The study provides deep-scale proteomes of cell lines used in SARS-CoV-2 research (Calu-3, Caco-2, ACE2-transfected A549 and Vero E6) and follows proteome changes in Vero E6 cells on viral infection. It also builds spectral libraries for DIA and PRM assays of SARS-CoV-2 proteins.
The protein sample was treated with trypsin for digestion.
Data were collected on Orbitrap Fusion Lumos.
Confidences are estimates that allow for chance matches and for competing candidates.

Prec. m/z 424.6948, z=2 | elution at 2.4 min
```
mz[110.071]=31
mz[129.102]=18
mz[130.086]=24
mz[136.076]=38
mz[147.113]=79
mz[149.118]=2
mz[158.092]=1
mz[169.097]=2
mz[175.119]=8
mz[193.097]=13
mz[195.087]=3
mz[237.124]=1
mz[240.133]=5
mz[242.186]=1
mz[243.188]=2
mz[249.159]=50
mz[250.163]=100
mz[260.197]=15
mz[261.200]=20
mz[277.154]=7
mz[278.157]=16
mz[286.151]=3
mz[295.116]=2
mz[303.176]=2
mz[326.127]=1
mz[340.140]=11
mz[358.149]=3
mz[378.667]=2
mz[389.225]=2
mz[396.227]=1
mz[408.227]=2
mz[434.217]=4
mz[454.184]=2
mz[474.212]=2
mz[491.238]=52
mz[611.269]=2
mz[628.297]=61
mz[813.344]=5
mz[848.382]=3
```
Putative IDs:
* GYHGMQR (99%)
Modified residues: none
Molecular formula: C35H53N13O10S
Precursor error: -1.0 ppm
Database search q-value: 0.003
Residues the ladder does not order: G1-Y2
Peak identities: 628.297 [y5]; 491.238 [y4]; 136.076 [Y immonium]; 110.071 [H immonium]; 193.097 [a2]; 340.140 [b3-18]; 175.119 [y1]; 434.217 [y3]; 286.151 [y2-17]; 848.382 [parent]; 358.149 [b3]; 611.269 [y5-17]; 474.212 [y4-17]; 454.184 [HGMQ internal]; 303.176 [y2]; 326.127 [HGM internal]; 158.092 [y1-17]